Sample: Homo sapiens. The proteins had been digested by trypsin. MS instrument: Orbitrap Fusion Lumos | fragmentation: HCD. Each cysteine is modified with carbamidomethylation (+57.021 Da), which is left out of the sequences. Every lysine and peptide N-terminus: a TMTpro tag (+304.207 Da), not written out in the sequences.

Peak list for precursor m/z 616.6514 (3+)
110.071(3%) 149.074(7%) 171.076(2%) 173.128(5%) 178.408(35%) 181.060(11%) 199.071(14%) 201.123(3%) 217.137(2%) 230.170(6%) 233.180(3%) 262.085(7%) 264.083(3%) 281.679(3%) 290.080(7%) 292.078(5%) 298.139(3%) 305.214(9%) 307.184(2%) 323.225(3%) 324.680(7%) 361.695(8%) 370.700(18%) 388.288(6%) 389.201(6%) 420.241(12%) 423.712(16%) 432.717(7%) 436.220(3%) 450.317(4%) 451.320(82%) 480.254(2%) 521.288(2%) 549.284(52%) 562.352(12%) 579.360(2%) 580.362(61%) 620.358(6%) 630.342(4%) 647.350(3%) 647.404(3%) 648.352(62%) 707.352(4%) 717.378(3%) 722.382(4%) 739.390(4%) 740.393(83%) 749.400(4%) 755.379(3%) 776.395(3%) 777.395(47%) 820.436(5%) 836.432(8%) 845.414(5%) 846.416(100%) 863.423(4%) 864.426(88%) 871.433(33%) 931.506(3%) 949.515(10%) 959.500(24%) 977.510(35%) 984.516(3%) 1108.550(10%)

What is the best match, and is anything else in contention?
DEVESLMCEK (99%)

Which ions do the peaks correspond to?
b5-H2O	846.416
b5	864.426
y3	740.393
y1	451.320
b3	648.352
y2	580.362
b2	549.284
b4	777.395
b6	977.510
y4	871.433
b6-H2O	959.500
y3++	370.700
y2-H2O	562.352
b1	420.241
a6	949.515
b7	1108.550
cleaved tag	305.214
a5	836.432
y3-H2O++	361.695
int CE	290.080
int CE-CO	262.085
a3	620.358
int MC	292.078
int SL-CO	173.128
a4	749.400
y3-H2O	722.382
b3-H2O	630.342
y4++	436.220
int SL	201.123
y5	984.516
y2-H2O++	281.679
int MC-CO	264.083
a2	521.288

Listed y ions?
y1, y2, y3, y4 and y5.

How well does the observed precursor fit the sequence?
The error is +1.2 ppm relative to the theoretical m/z of 616.6507.